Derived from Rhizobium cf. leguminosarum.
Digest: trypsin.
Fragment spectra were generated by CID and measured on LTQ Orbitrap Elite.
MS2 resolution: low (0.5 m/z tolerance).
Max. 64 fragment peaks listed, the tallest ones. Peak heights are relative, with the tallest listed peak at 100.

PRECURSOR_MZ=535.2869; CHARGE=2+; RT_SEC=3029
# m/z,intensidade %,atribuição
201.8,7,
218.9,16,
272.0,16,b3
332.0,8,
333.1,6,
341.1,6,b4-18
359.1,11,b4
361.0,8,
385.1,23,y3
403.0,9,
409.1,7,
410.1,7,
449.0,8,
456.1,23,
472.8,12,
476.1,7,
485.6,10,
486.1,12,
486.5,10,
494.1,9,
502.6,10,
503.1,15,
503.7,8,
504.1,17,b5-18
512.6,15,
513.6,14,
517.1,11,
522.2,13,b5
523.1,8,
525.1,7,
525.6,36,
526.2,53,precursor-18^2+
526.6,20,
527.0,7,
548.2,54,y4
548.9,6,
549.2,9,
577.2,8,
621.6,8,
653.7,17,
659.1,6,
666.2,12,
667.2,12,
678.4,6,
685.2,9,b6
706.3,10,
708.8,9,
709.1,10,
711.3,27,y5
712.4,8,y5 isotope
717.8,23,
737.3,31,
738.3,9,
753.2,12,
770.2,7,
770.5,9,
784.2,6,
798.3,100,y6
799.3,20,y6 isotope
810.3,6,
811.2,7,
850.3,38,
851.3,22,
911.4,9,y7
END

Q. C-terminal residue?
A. R = arginine.

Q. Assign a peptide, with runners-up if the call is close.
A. TGISYYPLR [99%]

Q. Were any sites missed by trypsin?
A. No missed cleavages.